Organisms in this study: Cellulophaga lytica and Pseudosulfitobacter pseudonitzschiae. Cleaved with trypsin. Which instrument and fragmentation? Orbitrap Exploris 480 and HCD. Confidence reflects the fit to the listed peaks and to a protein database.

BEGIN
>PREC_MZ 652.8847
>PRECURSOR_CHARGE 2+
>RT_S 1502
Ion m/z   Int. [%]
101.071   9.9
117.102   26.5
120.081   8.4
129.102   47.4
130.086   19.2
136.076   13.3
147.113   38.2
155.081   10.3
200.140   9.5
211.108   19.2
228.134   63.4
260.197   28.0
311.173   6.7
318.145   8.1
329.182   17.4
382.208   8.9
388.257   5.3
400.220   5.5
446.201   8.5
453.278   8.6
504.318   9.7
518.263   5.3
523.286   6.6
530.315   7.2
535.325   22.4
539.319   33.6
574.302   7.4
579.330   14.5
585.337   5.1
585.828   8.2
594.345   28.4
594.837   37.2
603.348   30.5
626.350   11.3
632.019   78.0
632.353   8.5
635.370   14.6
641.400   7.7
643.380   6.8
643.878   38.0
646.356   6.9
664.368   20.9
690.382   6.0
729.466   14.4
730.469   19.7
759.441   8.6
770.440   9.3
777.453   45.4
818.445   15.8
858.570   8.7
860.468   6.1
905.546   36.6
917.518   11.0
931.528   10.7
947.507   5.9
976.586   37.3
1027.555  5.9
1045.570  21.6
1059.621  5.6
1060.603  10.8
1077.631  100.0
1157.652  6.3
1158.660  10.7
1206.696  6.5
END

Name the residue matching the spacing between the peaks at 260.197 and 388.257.
gap=128.060; residue=glutamine (Q); residue mass=128.059

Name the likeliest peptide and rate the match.
VQTAKLEFQIK 0.99

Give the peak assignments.
1077.63 y9, 228.13 b2, 129.10 y1-H2O, 777.45 y6, 147.11 y1, 643.88 prec-H2O++, 976.59 y8, 594.84 y10-NH3++, 905.55 y7, 539.32 y9++, 603.35 y10++, 594.35 y10-H2O++, 260.20 y2, 535.33 y4, 1045.57 b9, 664.37 y5, 130.09 y1-NH3, 211.11 b2-NH3, 329.18 b3, 917.52 b8, 1060.60 y9-NH3, 1158.66 b10, 101.07 imm Q, 200.14 a2, 770.44 b7, 382.21 b4-H2O, 759.44 y6-H2O, 453.28 y7++, 120.08 imm F, 641.40 b6, 530.32 y9-H2O++, 646.36 y5-H2O, 311.17 b3-H2O, 523.29 b9++, 1027.56 b9-H2O, 1059.62 y9-H2O, 400.22 b4, 388.26 y3, 518.26 internal-LEFQ

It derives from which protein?
Nucleotide sugar dehydrogenase (Celly_1356, F0RHE2, Cellulophaga lytica), residues 296 to 306.